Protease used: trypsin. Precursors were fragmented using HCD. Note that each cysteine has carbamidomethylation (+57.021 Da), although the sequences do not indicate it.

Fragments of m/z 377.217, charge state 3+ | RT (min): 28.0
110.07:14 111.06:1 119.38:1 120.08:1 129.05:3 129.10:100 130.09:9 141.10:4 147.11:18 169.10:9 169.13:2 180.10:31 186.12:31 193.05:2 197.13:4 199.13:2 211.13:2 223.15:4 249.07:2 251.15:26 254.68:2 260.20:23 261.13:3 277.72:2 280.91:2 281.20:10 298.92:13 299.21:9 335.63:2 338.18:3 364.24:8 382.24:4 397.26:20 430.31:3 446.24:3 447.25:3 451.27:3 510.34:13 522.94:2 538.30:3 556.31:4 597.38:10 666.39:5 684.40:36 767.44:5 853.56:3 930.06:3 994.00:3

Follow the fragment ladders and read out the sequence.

The precursor m/z of 377.217 at charge 3+ translates to a neutral mass of 1128.629 Da.

The y series is read from the C-terminus and starts from water plus a proton (19.018):
y1 147.11: +128.09 = K
y2 260.20: +113.09 = L/I
y3 397.26: +137.06 = H
y4 510.34: +113.08 = L/I
y5 597.38: +87.04 = S
y6 684.40: +87.02 = S
Final y -> MH+: 445.24 = an open gap

We read the b series from the N-terminus, starting from a proton (1.007):
b2 186.12: +185.11 = a mass that would fit G + K
b3 299.21: +113.09 = L/I
b4 446.24: +147.03 = M(+15.99)

Partial sequence: [gap 185.11]LM[Oxidation]SSLHLK. L stands for leucine or isoleucine, which have the same mass.

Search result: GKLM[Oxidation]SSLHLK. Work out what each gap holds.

- GK: calculated 185.116, observed 185.11
The whole peptide comes to 1128.633 Da, against 1128.629 measured.

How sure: 99%
Peak annotations: imm(H) (110.07) | y1-H2O (129.10) | y1-NH3 (130.09) | b3-H2O(2+) (141.10) | y1 (147.11) | b2-NH3 (169.10) | b2 (186.12) | y3(2+) (199.13) | int. LH-CO (223.15) | int. LH (251.15) | y2 (260.20) | int. LM[Oxidation] (261.13) | b3-H2O (281.20) | b3 (299.21) | int. SLH (338.18) | int. LHL (364.24) | b4-CH4SO (382.24) | y3 (397.26) | b4 (446.24) | int. SLHL (451.27) | y4 (510.34) | b6-CH4SO (556.31) | y5 (597.38) | y6-H2O (666.39) | y6 (684.40) | y7-CH4SO (767.44)